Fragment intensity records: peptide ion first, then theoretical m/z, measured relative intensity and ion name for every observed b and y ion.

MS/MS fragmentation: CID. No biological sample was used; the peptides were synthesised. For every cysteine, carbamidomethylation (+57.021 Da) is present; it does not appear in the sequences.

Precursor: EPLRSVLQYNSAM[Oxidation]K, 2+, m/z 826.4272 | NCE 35
566.260 22 y5
682.388 9 b6
729.324 43 y6
753.375 4 b13++
761.906 100 y13++
795.472 30 b7
857.382 9 y7
923.531 17 b8
970.466 4 y8
1086.594 17 b9
1200.637 9 b10
1358.706 17 b12
1505.742 4 b13

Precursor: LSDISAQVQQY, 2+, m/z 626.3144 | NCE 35
182.081 17 y1
201.123 2 b2
310.140 27 y2
316.150 16 b3
429.234 35 b4
438.198 55 y3
516.266 19 b5
537.267 80 y4
587.304 79 b6
665.325 100 y5
715.362 84 b7
736.362 34 y6
814.430 82 b8
823.394 65 y7
936.479 5 y8
942.489 40 b9
1051.505 4 y9
1070.548 51 b10

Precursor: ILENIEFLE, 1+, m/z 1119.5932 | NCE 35
470.261 3 b4
583.345 9 b5
650.340 3 y5
712.388 15 b6
764.383 3 y6
859.456 57 b7
893.425 4 y7
972.540 100 b8
1006.509 8 y8

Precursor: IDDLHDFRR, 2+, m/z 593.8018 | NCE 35
175.119 3 y1
344.145 3 b3
365.691 9 y5++
422.233 76 y6++
478.288 22 y3
479.746 100 y7++
537.260 4 y8++
709.315 20 b6
1012.485 6 b8

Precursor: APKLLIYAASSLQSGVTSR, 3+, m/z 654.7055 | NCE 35
262.151 8 y2
297.192 1 b3
303.664 1 y6++
363.199 36 y3
367.693 4 y7++
400.257 2 b7++
410.276 1 b4
424.235 4 y8++
435.776 6 b8++
462.267 18 y4
467.751 3 y9++
471.295 11 b9++
511.267 8 y10++
514.811 14 b10++
519.289 59 y5
523.360 7 b5
546.786 4 y11++
558.327 8 b11++
582.304 6 y12++
606.321 100 y6
614.869 43 b12++
636.444 36 b6
663.836 2 y13++
678.898 54 b13++
720.378 3 y14++
722.414 44 b14++
734.379 83 y7
750.925 17 b15++
776.920 2 y15++
799.508 10 b7
800.459 61 b16++
833.462 2 y16++
847.463 24 y8
850.983 30 b17++
870.545 10 b8
894.499 8 b18++
897.510 2 y17++
934.495 14 y9
941.582 10 b9
1021.527 10 y10
1028.614 4 b10
1092.564 3 y11
1115.646 6 b11
1228.730 3 b12

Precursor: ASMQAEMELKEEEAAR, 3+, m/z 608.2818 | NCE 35
288.143 1 y5++
290.117 1 b3
317.193 3 y3
352.664 1 y6++
416.712 11 y7++
418.175 6 b4
446.236 9 y4
473.254 17 y8++
489.213 5 b5
537.775 9 y9++
560.262 3 b10++
575.278 9 y5
618.255 2 b6
624.784 3 b11++
667.816 40 y11++
689.305 3 b12++
703.335 100 y12++
704.321 22 y6
749.296 2 b7
753.826 2 b13++
767.364 51 y13++
789.345 2 b14++
824.863 1 b15++
832.885 78 y14++
876.401 13 y15++
878.338 3 b8
991.422 4 b9

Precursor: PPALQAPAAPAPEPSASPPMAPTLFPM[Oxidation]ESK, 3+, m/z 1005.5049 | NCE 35
484.742 1 y8++
507.293 1 b5
578.330 4 b6
607.276 15 y5
634.307 2 y11++
682.833 2 y12++
731.359 100 y13++
746.420 4 b8
754.344 14 y6
774.875 8 y14++
810.394 2 y15++
817.457 15 b9
867.428 2 y7
902.436 24 y17++
914.509 2 b10
966.958 5 y18++
968.476 2 y8
985.547 27 b11
1015.484 1 y19++
1065.529 18 y9
1099.529 7 y21++
1135.048 1 y22++
1136.566 5 y10
1170.566 1 y23++
1211.642 20 b13
1318.640 2 y26++
1364.659 3 y12
1395.727 2 b15
1461.712 16 y13
1466.764 6 b16
1548.744 3 y14
1553.796 33 b17
1949.979 2 b21

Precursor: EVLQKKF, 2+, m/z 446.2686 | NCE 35
166.086 88 y1
229.118 34 b2
275.671 3 y4++
294.181 42 y2
299.682 6 b5++
332.213 52 y5++
342.202 12 b3
363.729 100 b6++
381.747 56 y6++
422.276 44 y3
470.261 9 b4
550.335 36 y4
598.356 23 b5
663.419 97 y5
726.451 78 b6
762.487 16 y6

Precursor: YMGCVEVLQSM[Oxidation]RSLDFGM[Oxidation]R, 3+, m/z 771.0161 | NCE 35
295.111 4 b2
352.133 1 b3
499.248 1 y8++
512.163 9 b4
526.244 9 y4
572.766 3 y9++
611.232 3 b5
616.282 8 y10++
641.271 4 y5
680.311 8 y11++
735.831 4 b12++
736.853 9 y12++
740.274 9 b6
754.355 10 y6
786.387 9 y13++
839.343 3 b7
841.387 2 y7
850.908 25 y14++
893.402 8 b15++
900.443 19 y15++
952.427 3 b8
966.936 2 b16++
980.458 8 y16++
1008.969 100 y17++
1068.965 1 b18++
1074.489 7 y18++
1080.485 4 b9

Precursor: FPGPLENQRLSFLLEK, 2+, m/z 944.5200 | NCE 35
276.155 1 y2
389.239 5 y3
502.324 4 y4
503.308 4 y8++
512.287 2 b5
520.270 2 b9++
576.812 2 b10++
620.328 5 b11++
624.359 2 y10++
641.329 3 b6
649.392 6 y5
688.880 1 y11++
693.862 5 b12++
736.424 12 y6
745.422 2 y12++
750.404 19 b13++
755.372 2 b7
793.949 29 y13++
806.946 14 b14++
822.459 100 y14++
849.508 8 y7
871.467 68 b15++
883.431 2 b8
1005.609 6 y8
1039.532 4 b9
1133.668 3 y9
1152.616 5 b10
1239.648 6 b11
1247.711 9 y10
1376.753 3 y11
1386.716 8 b12
1489.837 1 y12
1499.801 11 b13
1586.890 3 y13
1612.885 8 b14
1643.911 5 y14
1741.927 3 b15

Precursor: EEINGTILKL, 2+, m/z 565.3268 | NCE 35
259.092 16 b2
260.197 100 y2
372.177 6 b3
373.281 46 y3
379.742 2 y7++
436.284 23 y8++
486.219 45 b4
499.779 26 b9++
500.806 1 y9++
543.241 7 b5
587.413 11 y5
644.289 68 b6
757.373 10 b7
758.477 67 y7
870.457 43 b8
871.561 46 y8
998.552 9 b9

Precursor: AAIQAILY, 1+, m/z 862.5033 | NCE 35
256.166 1 b3
384.224 4 b4
455.261 14 b5
568.345 71 b6
607.345 3 y5
681.429 100 b7
720.429 3 y6

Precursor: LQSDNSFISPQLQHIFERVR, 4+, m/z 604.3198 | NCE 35
242.150 11 b2
329.182 3 b3
410.245 2 y6++
430.288 2 y3
442.586 1 y10+++
444.209 4 b4
474.937 28 y11+++
478.775 2 y7++
503.948 34 y12+++
541.642 10 y13+++
542.804 10 y8++
558.252 3 b5
559.331 8 y4
590.665 11 y14+++
599.346 2 y9++
619.676 2 y15+++
645.284 7 b6
657.690 2 y16+++
663.375 3 y10++
696.032 6 y17+++
711.902 65 y11++
714.364 3 b18+++
725.043 100 y18+++
747.387 4 b19+++
755.418 79 y12++
767.729 4 y19+++
792.352 14 b7
798.394 1 b14++
811.960 61 y13++
885.494 13 y14++
905.436 3 b8
929.010 3 y15++
986.032 3 y16++
992.468 2 b9
1043.545 2 y17++

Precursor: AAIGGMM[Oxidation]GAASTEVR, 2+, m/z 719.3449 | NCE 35
256.166 2 b3
274.187 10 y2
313.187 3 b4
370.208 2 b5
403.230 10 y3
469.224 4 y9++
501.249 7 b6
504.278 19 y4
534.744 8 y10++
563.255 4 y11++
591.310 84 y5
648.284 100 b7
662.347 48 y6
683.826 5 y14++
705.306 5 b8
733.384 13 y7
776.343 20 b9
790.405 61 y8
847.380 24 b10
934.412 8 b11
937.441 35 y9
1035.460 4 b12
1068.481 11 y10
1125.503 21 y11
1164.502 9 b13
1182.524 34 y12
1263.571 10 b14
1295.608 2 y13